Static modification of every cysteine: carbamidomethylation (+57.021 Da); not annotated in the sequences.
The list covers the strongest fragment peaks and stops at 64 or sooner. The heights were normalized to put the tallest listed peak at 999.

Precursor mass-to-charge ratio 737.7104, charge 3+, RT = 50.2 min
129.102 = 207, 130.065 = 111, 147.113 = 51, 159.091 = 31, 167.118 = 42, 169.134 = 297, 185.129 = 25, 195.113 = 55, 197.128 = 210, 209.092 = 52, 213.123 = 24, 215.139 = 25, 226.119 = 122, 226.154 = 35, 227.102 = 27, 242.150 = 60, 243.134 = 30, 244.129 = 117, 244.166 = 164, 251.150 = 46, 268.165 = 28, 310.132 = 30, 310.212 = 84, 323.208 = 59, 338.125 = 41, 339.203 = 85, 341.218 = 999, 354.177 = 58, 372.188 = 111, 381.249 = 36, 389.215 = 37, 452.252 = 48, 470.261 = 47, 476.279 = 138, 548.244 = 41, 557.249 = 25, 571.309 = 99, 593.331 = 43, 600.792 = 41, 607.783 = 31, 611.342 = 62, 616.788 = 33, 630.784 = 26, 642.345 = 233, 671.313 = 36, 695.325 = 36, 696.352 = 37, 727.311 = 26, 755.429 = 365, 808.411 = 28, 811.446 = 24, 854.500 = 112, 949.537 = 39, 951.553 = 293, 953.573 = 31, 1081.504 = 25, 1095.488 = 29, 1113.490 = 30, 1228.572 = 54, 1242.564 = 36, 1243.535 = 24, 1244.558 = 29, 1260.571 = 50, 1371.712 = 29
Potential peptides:
#1 DKQW[Dioxidation]HLEGSFPVLATEPPK | 80%
Peaks accounted for: y1-H2O at 129.10 | y1 at 147.11 | immonium W at 159.09 | PP-CO internal at 167.12 | PV-CO internal at 169.13 | LA internal at 185.13 | PP internal at 195.11 | PV internal at 197.13 | LE-CO internal at 215.14 | b2-H2O at 226.12 | y2-H2O at 226.15 | b2-NH3 at 227.10 | LE internal at 243.13 | b2 at 244.13 | y2 at 244.17 | HL internal at 251.15 | PVL internal at 310.21 | y3-H2O at 323.21 | y3 at 341.22 | b3-H2O at 354.18 | b3 at 372.19 | PVLA internal at 381.25 | y4-H2O at 452.25 | y4 at 470.26 | y9++ at 476.28 | b9-H2O++ at 548.24 | b9++ at 557.25 | y5 at 571.31 | y11++ at 593.33 | PVLATE internal at 611.34 | b10++ at 630.78 | y6 at 642.35 | b5 at 727.31 | y7 at 755.43 | y8 at 854.50 | y9 at 951.55 | b9-H2O at 1095.49 | b9 at 1113.49 | b10-H2O at 1242.56 | b10-NH3 at 1243.54 | b10 at 1260.57 | y13 at 1371.71

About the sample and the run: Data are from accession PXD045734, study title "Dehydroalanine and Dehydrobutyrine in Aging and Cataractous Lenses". Organism: Homo sapiens. Experimental condition: material: lens fiber cells; extract: urea-insoluble fraction; lens region: cortex. enzyme=trypsin. The peptide ions were fragmented by HCD; the mass spectrometer was Q Exactive.